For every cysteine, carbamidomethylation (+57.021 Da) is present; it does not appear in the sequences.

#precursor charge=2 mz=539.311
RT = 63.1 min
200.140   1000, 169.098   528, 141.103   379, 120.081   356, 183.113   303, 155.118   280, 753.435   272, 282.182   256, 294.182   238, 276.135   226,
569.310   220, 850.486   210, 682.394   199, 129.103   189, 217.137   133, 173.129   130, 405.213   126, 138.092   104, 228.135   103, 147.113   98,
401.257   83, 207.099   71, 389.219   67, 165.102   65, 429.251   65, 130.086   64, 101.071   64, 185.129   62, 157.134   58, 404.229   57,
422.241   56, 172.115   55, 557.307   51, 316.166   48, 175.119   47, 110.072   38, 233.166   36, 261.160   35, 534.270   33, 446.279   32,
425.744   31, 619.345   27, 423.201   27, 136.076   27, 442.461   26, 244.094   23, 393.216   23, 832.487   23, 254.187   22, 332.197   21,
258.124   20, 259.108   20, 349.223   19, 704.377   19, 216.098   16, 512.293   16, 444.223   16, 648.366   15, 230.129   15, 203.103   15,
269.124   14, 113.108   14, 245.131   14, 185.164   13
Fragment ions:
| m/z | ion |
|---|---|
| 101.071 | imm Q |
| 120.081 | imm F |
| 129.103 | y1-H2O |
| 130.086 | y1-NH3 |
| 141.103 | int. PA-CO |
| 147.113 | y1 |
| 157.134 | int. AI-CO |
| 169.098 | int. PA |
| 185.129 | int. AI |
| 200.140 | a2 |
| 228.135 | b2 |
| 233.166 | int. IF-CO |
| 261.160 | int. IF |
| 276.135 | int. FQ |
| 282.182 | int. LPA |
| 294.182 | y2 |
| 332.197 | int. AIF |
| 389.219 | int. IFQ |
| 404.229 | y3-H2O |
| 405.213 | y3-NH3 |
| 422.241 | y3 |
| 423.201 | int. FQF |
| 425.744 | y7++ |
| 429.251 | int. PAIF |
| 557.307 | int. PAIFQ |
| 569.310 | y4 |
| 682.394 | y5 |
| 704.377 | int. PAIFQF |
| 753.435 | y6 |
| 850.486 | y7 |
Best candidate: NLPAIFQFK, probability 0.99
Theoretical neutral mass: 1076.6019 Da
Bonds covered: 7 of 8
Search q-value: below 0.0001
Measured neutral mass: 1076.607 Da
Order not fixed by the main ion series: N1-L2

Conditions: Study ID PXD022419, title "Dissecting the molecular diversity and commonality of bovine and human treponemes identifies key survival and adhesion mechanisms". Sample details: material: cell pellet. enzyme=trypsin. The experiment used Q Exactive as its mass spectrometer.